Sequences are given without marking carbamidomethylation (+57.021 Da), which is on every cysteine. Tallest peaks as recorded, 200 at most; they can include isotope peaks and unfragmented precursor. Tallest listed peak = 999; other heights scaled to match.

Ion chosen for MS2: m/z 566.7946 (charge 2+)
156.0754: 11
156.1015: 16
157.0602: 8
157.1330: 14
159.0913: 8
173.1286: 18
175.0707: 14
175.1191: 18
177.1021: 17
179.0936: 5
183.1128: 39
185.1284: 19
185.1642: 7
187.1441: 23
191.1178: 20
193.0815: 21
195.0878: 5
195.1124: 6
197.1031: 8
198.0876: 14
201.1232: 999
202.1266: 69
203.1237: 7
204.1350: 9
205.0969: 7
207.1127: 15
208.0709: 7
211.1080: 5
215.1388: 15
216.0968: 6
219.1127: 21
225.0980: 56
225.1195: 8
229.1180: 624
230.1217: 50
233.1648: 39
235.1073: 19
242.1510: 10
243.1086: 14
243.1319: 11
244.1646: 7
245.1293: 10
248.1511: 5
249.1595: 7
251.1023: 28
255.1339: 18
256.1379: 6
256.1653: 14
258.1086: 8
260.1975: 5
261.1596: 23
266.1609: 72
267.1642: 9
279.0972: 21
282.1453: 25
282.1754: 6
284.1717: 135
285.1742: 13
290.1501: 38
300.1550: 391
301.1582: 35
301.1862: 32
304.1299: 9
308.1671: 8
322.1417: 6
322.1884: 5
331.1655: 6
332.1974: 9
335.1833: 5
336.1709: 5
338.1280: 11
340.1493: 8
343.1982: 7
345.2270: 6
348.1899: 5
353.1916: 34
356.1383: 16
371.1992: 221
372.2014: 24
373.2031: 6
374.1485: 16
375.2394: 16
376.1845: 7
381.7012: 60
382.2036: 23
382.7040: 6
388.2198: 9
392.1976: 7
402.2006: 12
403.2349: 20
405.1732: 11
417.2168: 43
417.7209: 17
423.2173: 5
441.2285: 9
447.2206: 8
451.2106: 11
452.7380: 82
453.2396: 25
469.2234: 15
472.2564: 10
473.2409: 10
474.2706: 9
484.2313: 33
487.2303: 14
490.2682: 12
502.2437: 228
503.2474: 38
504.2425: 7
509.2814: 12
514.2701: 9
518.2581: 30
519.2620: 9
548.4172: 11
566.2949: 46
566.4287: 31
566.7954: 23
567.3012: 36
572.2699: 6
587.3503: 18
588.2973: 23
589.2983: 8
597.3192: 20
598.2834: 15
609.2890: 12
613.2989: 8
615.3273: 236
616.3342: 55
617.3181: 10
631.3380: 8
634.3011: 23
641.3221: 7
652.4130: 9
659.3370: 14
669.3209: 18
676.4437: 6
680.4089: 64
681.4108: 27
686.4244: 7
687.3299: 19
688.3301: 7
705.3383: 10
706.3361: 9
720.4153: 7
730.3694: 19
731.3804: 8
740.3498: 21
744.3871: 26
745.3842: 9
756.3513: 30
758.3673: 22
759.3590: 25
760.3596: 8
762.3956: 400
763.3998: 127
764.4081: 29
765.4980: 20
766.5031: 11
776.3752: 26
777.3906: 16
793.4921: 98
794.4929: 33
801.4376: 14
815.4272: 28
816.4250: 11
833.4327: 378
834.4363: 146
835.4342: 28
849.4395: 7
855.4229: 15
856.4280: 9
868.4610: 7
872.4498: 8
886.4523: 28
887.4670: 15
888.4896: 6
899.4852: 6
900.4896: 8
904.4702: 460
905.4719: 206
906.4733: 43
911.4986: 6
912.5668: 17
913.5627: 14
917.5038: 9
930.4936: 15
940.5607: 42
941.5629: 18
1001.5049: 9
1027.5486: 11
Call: DLAAFIMSHK
Probability: 99%
Molecular formula: C51H81N13O14S | Calculated monoisotopic mass: 1131.5747 Da | Precursor error: -0.0 ppm | Explained intensity: 66% | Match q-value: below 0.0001 | Protein match: Cytochrome c552 (cycB1, O66981) | Position in protein: 157-166 | Organism: Aquifex aeolicus | Precursor neutral mass: 1131.575 Da
Matched peaks: 157.1330 is LA-CO internal; 185.1284 is LA internal; 191.1178 is AF-CO internal; 197.1031 is SH-CO internal; 201.1232 is a2+; 202.1266 is a2+ M+1; 211.1080 is b2-H2O+; 219.1127 is AF internal; 225.0980 is SH internal; 229.1180 is b2+; 230.1217 is b2+ M+1; 233.1648 is FI-CO internal; 245.1293 is IM internal; 256.1653 is LAA internal; 261.1596 is FI internal; 266.1609 is y2-H2O+; 267.1642 is y2-H2O+ M+1; 282.1453 is b3-H2O+; 284.1717 is y2+; 285.1742 is y2+ M+1; 290.1501 is AAF internal; 300.1550 is b3+; 301.1582 is b3+ M+1; 308.1671 is y5++; 332.1974 is AFI internal; 338.1280 is MSH-H2O internal; 353.1916 is y3-H2O+; 356.1383 is MSH internal; 381.7012 is y6++; 382.2036 is y6++ M+1; 382.7040 is y6++ M+2; 392.1976 is FIM internal; 403.2349 is LAAF internal; 417.2168 is y7++; 417.7209 is y7++ M+1; 452.7380 is y8++; 453.2396 is y8++ M+1; 469.2234 is IMSH internal; 484.2313 is y4-H2O+; 490.2682 is a5+; 502.2437 is y4+; 503.2474 is y4+ M+1; 509.2814 is y9++; 518.2581 is b5+; 519.2620 is b5+ M+1; 566.7954 is precursor++; 597.3192 is y5-H2O+; 615.3273 is y5+; 616.3342 is y5+ M+1; 631.3380 is b6+; 815.4272 is y7-H2O+; 816.4250 is y7-H2O+ M+1; 833.4327 is y7+; 834.4363 is y7+ M+1; 835.4342 is y7+ M+2; 886.4523 is y8-H2O+; 904.4702 is y8+; 905.4719 is y8+ M+1; 906.4733 is y8+ M+2

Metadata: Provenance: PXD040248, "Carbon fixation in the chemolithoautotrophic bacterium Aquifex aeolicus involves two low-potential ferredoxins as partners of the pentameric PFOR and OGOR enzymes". Taxon: Aquifex aeolicus. The sample: strain: VF5; material: cells; medium: SME mineral medium with thiosulfate under H2/CO2; time: late exponential phase; extract: total protein extract (5% SDS), S-Trap digestion. Cleavage enzyme: trypsin. MS instrument: Q Exactive | fragmentation: HCD.